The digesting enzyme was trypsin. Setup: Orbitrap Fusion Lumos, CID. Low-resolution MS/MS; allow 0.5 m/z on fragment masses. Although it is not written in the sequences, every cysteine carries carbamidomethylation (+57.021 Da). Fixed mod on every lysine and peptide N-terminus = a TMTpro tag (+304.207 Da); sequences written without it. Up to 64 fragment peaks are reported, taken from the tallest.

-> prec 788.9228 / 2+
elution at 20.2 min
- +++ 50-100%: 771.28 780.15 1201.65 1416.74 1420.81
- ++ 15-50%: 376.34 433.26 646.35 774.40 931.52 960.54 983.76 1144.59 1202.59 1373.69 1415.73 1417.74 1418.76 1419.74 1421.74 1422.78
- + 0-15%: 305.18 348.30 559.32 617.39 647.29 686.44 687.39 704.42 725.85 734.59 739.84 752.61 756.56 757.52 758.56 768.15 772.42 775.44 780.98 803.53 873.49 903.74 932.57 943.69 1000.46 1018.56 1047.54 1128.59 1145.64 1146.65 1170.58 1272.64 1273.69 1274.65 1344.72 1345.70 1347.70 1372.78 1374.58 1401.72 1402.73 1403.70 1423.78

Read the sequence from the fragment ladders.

Precursor m/z = 788.9228, charge = 2+, neutral mass = 1575.831 Da.

The y series goes from the C-terminus, and its starting value is water plus a proton (19.018):
y? 559.32: +540.30 = a stretch of undetermined residues
y? 646.35: +87.03 = S
y? 774.40: +128.05 = Q
y? 873.49: +99.09 = V
y? 960.54: +87.05 = S
y? 1047.54: +87.00 = S
y? 1144.59: +97.05 = P
y? 1201.65: +57.06 = G
Step from the final y ion to the whole peptide (MH+): 375.19 = A with the terminal +304.21

The b ladder begins at 1.007 (a proton) and is read from the N-terminus:
b1 376.34: +375.33 = A with the terminal +304.21
b2 433.26: +56.92 = G
b4 617.39: +184.13 = possibly A + L/I, or P + S
b5 704.42: +87.03 = S
b6 803.53: +99.11 = V
b7 931.52: +127.99 = Q
b8 1018.56: +87.04 = S
b9 1146.65: +128.09 = Q
b10 1274.65: +128.00 = Q
b11 1402.73: +128.08 = Q
Step from the last b ion to MH+ less water: 156.10 = R

It matches AGPSSVQSQQQR, which is 1575.829 Da by calculation.

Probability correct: 0.99
Peak identities:
y11	1201.65
precursor-H2O 2+	780.15
b1	376.34
y10	1144.59
y6	774.40
y11 iso1	1202.59
b7	931.52
y5	646.35
b2	433.26
y8	960.54
b6	803.53
b5	704.42
a1	348.30
b4	617.39
b11	1402.73
b9	1146.65
b5-NH3	687.39
b5-H2O	686.44
b7 iso1	932.57
y10 iso1	1145.64
y7	873.49
b8	1018.56
y6 iso1	775.44
b11 iso1	1403.70
b10	1274.65
y9	1047.54
b9-H2O	1128.59
y5 iso1	647.29
b8-H2O	1000.46
y4	559.32